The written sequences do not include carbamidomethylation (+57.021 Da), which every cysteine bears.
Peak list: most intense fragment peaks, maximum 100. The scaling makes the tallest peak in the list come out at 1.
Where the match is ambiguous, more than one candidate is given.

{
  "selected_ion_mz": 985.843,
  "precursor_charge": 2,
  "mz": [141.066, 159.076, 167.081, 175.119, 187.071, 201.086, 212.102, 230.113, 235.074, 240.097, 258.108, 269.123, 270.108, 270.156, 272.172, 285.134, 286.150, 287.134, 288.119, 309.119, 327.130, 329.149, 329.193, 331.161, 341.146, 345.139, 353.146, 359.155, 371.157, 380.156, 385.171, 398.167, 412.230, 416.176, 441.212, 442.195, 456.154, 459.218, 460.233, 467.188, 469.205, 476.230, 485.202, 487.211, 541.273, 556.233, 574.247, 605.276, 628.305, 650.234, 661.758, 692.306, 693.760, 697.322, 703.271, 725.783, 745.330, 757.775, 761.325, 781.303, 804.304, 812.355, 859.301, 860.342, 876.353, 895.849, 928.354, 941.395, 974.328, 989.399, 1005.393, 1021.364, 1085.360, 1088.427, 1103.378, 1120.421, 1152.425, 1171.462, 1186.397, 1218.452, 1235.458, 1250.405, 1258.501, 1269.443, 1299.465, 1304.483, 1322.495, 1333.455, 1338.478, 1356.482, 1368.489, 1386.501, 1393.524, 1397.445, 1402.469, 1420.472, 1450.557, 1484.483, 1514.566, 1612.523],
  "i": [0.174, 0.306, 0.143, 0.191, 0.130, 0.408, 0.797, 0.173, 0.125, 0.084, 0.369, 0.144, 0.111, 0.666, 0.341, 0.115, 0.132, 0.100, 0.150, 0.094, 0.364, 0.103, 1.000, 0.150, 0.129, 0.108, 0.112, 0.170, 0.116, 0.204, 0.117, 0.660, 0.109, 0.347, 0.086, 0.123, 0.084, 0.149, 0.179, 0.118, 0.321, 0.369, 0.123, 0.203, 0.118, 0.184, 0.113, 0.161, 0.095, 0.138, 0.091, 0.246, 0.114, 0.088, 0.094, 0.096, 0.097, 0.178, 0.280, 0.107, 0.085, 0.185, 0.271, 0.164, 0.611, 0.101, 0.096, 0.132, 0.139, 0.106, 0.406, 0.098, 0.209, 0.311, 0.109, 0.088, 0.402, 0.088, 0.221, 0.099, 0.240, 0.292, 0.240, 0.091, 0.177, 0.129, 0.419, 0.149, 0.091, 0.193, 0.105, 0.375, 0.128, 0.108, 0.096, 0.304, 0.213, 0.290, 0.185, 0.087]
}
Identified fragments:
  175.12 y1
  272.17 y2
  329.19 y3
  476.23 y4
  605.28 y5
  692.31 y6
  859.30 y7
  974.33 y8
  1103.38 y9
  1250.41 y10
  1397.45 y11
  1484.48 y12
  1612.52 y14
  159.08 b2
  230.11 b3
  359.16 b4
  416.18 b5
  487.21 b6
  574.25 b7
  412.23 y4-CH4SO
  541.27 y5-CH4SO
  628.31 y6-CH4SO
  761.33 y7-H3PO4
  876.35 y8-H3PO4
  1005.39 y9-H3PO4
  1085.36 y9-H2O
  1152.43 y10-H3PO4
  1186.40 y10-CH4SO
  1299.47 y11-H3PO4
  1333.46 y11-CH4SO
  650.23 y11-H3PO4++
  1386.50 y12-H3PO4
  1420.47 y12-CH4SO
  693.76 y12-H3PO4++
  1514.57 y14-H3PO4
  757.78 y14-H3PO4++
  141.07 b2-H2O
  212.10 b3-H2O
  341.15 b4-H2O
  398.17 b5-H2O
  469.21 b6-H2O
  556.23 b7-H2O
  703.27 b8-H2O
  331.16 a4
  459.22 a6
  187.07 int(EG)
  201.09 int(AE)
  235.07 int(SM[Oxidation])
  240.10 int(AEG-H2O)
  258.11 int(AEG)
  270.11 int(SAE-H2O)
  288.12 int(SAE)
  329.15 int(AEGA)
  345.14 int(SAEG)
Candidate sequences:
1. ASAEGASM[Oxidation]M[Oxidation]EDS[Phospho]SEM[Oxidation]GPR	probable, 90%
2. ASAEGASM[Oxidation]M[Oxidation]EDSS[Phospho]EM[Oxidation]GPR	unlikely, 5%
Positional isomers that this scan does not fully resolve.
PTMs: oxidation on M8, oxidation on M9, phosphorylation on S12 and oxidation on M15 | Calculated monoisotopic mass: 1969.6741 Da | Intensity explained: 65% | Bonds covered: 16 of 17 | Stretches of unproven order: A1-S2

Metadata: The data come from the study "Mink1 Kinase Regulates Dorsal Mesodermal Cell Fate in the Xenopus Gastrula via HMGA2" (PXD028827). The sample was obtained from Xenopus tropicalis. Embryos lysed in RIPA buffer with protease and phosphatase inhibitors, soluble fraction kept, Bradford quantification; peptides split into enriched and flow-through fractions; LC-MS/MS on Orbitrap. The sample: material: whole embryo lysate, soluble fraction; genotype: wild type; treatment: uninjected control; time: stage 11.5. The instrument in this experiment was LTQ Orbitrap Elite.